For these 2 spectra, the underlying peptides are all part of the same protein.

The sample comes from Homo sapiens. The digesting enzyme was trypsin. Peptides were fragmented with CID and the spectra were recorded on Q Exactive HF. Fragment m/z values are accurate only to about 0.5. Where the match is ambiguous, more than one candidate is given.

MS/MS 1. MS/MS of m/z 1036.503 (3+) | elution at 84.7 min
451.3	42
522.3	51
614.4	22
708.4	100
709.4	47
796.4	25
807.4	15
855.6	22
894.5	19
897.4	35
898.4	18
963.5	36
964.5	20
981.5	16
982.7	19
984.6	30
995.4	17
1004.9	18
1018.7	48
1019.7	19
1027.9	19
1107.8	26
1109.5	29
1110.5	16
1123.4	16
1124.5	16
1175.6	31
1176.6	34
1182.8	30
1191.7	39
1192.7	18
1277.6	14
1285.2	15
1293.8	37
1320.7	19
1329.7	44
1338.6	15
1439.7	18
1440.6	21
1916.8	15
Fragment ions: 451.3 = y1+; 522.3 = y2+; 708.4 = y3+; 709.4 = y3+ isotope; 807.4 = y4+; 894.5 = y5+; 963.5 = y6-H2O+; 981.5 = y6+; 995.4 = b6+; 1107.8 = b18++; 1109.5 = y7+; 1110.5 = y7+ isotope; 1123.4 = b7+; 1191.7 = b20-H2O++; 1293.8 = b21++; 1338.6 = b10+; 1439.7 = b11+
Ranking:
1. [TMTpro]-STEEEDQGSATSQTNEQSSVWAK[TMTpro], near certain, 99%

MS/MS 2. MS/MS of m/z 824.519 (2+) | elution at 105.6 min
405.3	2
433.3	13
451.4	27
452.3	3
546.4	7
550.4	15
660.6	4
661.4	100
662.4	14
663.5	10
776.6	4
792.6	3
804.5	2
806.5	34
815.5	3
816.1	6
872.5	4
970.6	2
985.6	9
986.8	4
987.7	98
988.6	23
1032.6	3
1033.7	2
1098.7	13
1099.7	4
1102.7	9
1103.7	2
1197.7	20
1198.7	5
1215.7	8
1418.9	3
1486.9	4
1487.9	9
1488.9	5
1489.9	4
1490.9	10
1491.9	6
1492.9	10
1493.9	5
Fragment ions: 405.3 = a1+; 433.3 = b1+; 451.4 = y1+; 452.3 = y1+ isotope; 546.4 = b2+; 550.4 = y2+; 661.4 = b3+; 662.4 = b3+ isotope; 663.5 = y3+; 776.6 = y4+; 815.5 = prec-H2O++; 872.5 = b5+; 970.6 = y6-NH3+; 985.6 = b6+; 986.8 = b6+ isotope; 987.7 = y6+; 988.6 = y6+ isotope; 1098.7 = b7+; 1099.7 = b7+ isotope; 1102.7 = y7+; 1103.7 = y7+ isotope; 1197.7 = b8+; 1215.7 = y8+
Ranking:
1. [TMTpro]-QLDPNLLVK[TMTpro], near certain, 99%

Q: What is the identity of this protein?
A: Trinucleotide repeat-containing gene 6A protein (TNRC6A, Q8NDV7).